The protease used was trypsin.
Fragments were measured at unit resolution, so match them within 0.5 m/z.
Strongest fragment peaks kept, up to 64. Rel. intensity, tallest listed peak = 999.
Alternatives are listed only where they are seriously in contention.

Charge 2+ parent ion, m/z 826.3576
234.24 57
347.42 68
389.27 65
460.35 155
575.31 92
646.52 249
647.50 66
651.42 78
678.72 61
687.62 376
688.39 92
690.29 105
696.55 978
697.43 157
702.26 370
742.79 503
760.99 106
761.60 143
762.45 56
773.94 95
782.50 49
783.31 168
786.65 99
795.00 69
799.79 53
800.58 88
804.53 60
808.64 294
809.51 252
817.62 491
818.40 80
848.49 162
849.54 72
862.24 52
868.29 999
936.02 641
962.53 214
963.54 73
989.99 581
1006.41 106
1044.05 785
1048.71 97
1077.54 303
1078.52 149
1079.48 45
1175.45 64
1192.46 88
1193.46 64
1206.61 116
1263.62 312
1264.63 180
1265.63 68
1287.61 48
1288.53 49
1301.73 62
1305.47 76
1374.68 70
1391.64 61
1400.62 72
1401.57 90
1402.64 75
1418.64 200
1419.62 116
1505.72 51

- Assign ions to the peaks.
  y2 (234.24), y3 (347.42), y4 (460.35), y6 (646.52), y8 (848.49), y9 (962.53), y10 (1077.54), y11 (1206.61), y12 (1263.62), y13 (1391.64), y13++ (696.55), y14++ (760.99), b3 (389.27), b5 (575.31), b6 (690.29), b7 (804.53), b9 (1006.41), b11 (1192.46), b12 (1305.47), b13 (1418.64), b14 (1505.72), y13-NH3 (1374.68), b11-NH3 (1175.45), b12-H2O (1287.61), b12-NH3 (1288.53), b13-H2O (1400.62), b13-NH3 (1401.57), precursor-H2O++ (817.62), y6 M+1 (647.50), y8 M+1 (849.54), y9 M+1 (963.54), y10 M+1 (1078.52), b11 M+1 (1193.46), y12 M+1 (1264.63), b13-NH3 M+1 (1402.64), b13 M+1 (1419.62)

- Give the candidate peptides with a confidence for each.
  MEQGEDNSDGELISK - 0.99

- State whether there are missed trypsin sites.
  Zero missed sites.

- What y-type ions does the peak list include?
  y2, y3, y4, y6, y8, y9, y10, y11, y12, y13 and y14.